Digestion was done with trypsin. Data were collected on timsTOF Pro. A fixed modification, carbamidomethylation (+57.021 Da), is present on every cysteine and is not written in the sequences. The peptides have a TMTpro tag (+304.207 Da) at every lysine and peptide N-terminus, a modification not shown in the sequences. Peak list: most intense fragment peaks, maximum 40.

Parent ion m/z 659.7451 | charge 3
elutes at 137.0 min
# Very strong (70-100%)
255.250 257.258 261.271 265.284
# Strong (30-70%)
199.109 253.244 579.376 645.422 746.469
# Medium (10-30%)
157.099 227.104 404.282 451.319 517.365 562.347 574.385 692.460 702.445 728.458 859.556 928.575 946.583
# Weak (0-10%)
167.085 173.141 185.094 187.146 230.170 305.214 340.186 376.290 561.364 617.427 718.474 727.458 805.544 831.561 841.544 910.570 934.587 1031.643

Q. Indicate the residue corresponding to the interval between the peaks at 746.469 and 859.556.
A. A residue mass of 113.084, that of leucine or isoleucine (L/I), matches the observed gap of 113.087.

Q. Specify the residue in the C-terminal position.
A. That is lysine (K).

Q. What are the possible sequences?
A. {"VLGATLSPELIQK": "99%"}

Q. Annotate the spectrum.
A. 305.214: intact tag, 340.186: internal PEL, 376.290: a(1), 404.282: b(1), 451.319: y(1), 517.365: b(2), 561.364: y(2)-H2O, 562.347: y(2)-NH3, 574.385: b(3), 579.376: y(2), 617.427: a(4), 645.422: b(4), 692.460: y(3), 718.474: a(5), 728.458: b(5)-H2O, 746.469: b(5), 805.544: y(4), 831.561: a(6), 841.544: b(6)-H2O, 859.556: b(6), 928.575: b(7)-H2O, 934.587: y(5), 946.583: b(7), 1031.643: y(6)

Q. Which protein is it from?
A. Importin subunit beta-1 (I79_005692, G3H5V0), residues 631 to 643 (shared; other genes: 2).

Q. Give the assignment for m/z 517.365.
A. Assignment for m/z 517.365: b(2), i.e. the first 2 residues (VL), charge 1+.

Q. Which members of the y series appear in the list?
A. y1, y2, y3, y4, y5 and y6.